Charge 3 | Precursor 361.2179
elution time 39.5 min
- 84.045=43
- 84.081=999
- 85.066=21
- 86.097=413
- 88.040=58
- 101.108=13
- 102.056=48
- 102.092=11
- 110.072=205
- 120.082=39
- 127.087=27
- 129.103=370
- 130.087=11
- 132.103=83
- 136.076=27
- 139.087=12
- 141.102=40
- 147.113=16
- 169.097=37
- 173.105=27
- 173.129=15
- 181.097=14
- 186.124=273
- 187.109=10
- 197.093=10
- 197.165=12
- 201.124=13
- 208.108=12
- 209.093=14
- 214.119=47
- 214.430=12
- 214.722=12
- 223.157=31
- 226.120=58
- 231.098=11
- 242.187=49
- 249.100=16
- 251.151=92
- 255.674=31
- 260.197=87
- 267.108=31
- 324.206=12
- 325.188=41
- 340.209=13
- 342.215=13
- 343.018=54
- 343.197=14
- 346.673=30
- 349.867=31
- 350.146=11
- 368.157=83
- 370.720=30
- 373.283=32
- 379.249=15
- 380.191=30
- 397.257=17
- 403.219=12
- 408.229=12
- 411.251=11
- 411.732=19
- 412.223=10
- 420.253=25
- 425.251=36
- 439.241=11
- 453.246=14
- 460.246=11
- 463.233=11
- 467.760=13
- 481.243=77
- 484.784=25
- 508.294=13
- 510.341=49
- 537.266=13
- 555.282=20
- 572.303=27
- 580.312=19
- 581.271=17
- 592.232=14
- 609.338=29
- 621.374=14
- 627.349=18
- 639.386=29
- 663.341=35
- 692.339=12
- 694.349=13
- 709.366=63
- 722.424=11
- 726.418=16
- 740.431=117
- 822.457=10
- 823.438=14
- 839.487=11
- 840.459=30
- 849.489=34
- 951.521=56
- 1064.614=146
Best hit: KNVTEHLKL
ID confidence: 0.99
Modifications: none; Elemental formula: C48H84N14O14; Intensity explained: 58%; From protein: Zinc finger MYM-type protein 4 (ZMYM4, Q5VZL5); Protein positions: 1394-1402; Protein's organism: Homo sapiens; Residues the ladder does not order: K1-N2
Peaks accounted for:
84.045	imm(E-H2O)
84.081	imm(K-NH3)
86.097	imm(L/I)
101.108	a1
102.056	imm(E)
110.072	imm(H)
132.103	y1
226.120	b2-NH3
242.187	y2-H2O
255.674	y4++
260.197	y2
324.206	b3-H2O
325.188	b3-NH3
342.215	b3
346.673	b6-NH3++
350.146	internal TEH-H2O
368.157	internal TEH
370.720	y6++
373.283	y3
379.249	internal HLK
380.191	internal EHL
403.219	b7-NH3++
411.251	y7-H2O++
411.732	b7++
420.253	y7++
425.251	b4-H2O
481.243	internal TEHL
510.341	y4
555.282	b5-NH3
572.303	b5
621.374	y5-H2O
639.386	y5
692.339	b6-NH3
709.366	b6
722.424	y6-H2O
740.431	y6
822.457	b7

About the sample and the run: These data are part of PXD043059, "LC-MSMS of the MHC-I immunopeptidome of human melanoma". The sample comes from Homo sapiens. The sample: extract: MHC class I immunoprecipitated peptides. Peptides analyzed as is, no protease digest. MS used: orbitrap.